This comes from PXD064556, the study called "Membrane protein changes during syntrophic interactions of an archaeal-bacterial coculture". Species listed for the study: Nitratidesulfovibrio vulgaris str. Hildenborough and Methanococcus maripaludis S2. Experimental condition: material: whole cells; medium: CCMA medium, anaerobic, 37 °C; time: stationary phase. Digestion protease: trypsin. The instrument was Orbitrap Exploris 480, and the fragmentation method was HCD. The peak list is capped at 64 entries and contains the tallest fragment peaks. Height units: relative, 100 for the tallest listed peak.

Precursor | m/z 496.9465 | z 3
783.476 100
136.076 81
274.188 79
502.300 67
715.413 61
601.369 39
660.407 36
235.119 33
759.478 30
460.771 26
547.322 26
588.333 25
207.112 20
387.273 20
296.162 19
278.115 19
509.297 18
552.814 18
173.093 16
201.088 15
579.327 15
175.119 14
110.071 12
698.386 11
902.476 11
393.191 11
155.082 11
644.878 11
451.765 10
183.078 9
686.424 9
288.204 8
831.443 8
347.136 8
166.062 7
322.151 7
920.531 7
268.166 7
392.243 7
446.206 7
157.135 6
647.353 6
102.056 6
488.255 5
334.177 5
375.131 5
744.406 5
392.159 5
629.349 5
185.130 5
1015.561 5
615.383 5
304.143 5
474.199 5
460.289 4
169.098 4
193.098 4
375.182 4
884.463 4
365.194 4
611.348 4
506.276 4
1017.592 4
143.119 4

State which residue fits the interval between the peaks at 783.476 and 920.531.
The gap is 137.055, which matches histidine (H), residue mass 137.059.

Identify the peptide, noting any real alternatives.
EALASPHPAIIDVR [firm, 98%]

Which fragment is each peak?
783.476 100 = y7
136.076 81 = ?
274.188 79 = y2
502.300 67 = y4
715.413 61 = ?
601.369 39 = ?
660.407 36 = ?
235.119 33 = PH internal
759.478 30 = ?
460.771 26 = y8^2
547.322 26 = ?
588.333 25 = y11^2
207.112 20 = ?
387.273 20 = ?
296.162 19 = b3-H2O
278.115 19 = ?
509.297 18 = y9^2
552.814 18 = y10^2
173.093 16 = a2
201.088 15 = b2
579.327 15 = y11-H2O^2
175.119 14 = y1
110.071 12 = immonium H
698.386 11 = ?
902.476 11 = ?
393.191 11 = ASPH internal
155.082 11 = ?
644.878 11 = y12^2
451.765 10 = y8-H2O^2
183.078 9 = b2-H2O
686.424 9 = y6
288.204 8 = ?
831.443 8 = ?
347.136 8 = ?
166.062 7 = ?
322.151 7 = SPH internal
920.531 7 = y8
268.166 7 = ?
392.243 7 = y7^2
446.206 7 = ?
157.135 6 = AL-CO internal
647.353 6 = ?
102.056 6 = a1
488.255 5 = ?
334.177 5 = ?
375.131 5 = ?
744.406 5 = ?
392.159 5 = ?
629.349 5 = ?
185.130 5 = AL internal
1015.561 5 = ?
615.383 5 = y5
304.143 5 = SPH-H2O internal
474.199 5 = ?
460.289 4 = ?
169.098 4 = PA internal
193.098 4 = ?
375.182 4 = ?
884.463 4 = ?
365.194 4 = ?
611.348 4 = ?
506.276 4 = ?
1017.592 4 = y9
143.119 4 = ?
Likely also present: GGYNVDVLR (2+, m/z 496.76): 278.115 -> b3, 288.204 -> y2, 387.273 -> y3, 392.159 -> b4, 601.369 -> y5, 715.413 -> y6